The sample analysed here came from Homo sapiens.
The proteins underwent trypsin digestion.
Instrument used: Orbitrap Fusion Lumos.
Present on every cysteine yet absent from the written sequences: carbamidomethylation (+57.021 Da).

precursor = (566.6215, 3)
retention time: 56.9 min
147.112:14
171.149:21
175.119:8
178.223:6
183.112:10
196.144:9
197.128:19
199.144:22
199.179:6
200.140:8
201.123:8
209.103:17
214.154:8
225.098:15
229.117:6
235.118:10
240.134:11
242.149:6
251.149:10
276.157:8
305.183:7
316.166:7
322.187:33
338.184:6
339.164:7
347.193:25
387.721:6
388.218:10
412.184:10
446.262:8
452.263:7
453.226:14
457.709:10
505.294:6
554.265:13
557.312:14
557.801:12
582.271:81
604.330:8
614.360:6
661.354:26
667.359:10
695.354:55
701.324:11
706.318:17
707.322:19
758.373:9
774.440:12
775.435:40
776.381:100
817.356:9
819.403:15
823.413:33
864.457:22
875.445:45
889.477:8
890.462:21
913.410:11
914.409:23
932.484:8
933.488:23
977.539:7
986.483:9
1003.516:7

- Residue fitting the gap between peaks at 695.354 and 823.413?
  The peaks are 128.059 apart, matching glutamine (Q) with residue mass 128.059.

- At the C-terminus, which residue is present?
  Residue: lysine (K).

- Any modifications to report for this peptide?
  Yes, the peptide is modified: deamidation on N9.

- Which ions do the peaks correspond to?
  147.11	y1 +K
276.16	y2 +E
347.19	y3 +A
446.26	y4 +V
604.33	y6 +GT
661.35	y7 +G
776.38	y8 +N(+0.98)
875.45	y9 +V
1003.52	y10 +Q
209.10	b2 +AH
322.19	b3 +L
453.23	b4 +M
582.27	b5 +E
695.35	b6 +I
823.41	b7 +Q
758.37	y8-H2O
986.48	y10-NH3
667.36	a6
183.11	internal-TV-H2O
201.12	internal-TV
214.15	internal-IQ-CO
242.15	internal-IQ
251.15	internal-HL

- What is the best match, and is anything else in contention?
  AHLMEIQVN(+0.98)GGTVAEK
P(correct): 99%
Next best: nothing close

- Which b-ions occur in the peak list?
  b2, b3, b4, b5, b6 and b7.

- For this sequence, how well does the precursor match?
  The theoretical value, m/z 566.6224, yields a relative error of -1.6 ppm.

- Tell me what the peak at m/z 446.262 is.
  The peak at m/z 446.262 belongs to y4, i.e. the last 4 residues (VAEK), charge 1+.

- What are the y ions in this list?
  y1, y2, y3, y4, y6, y7, y8, y9 and y10.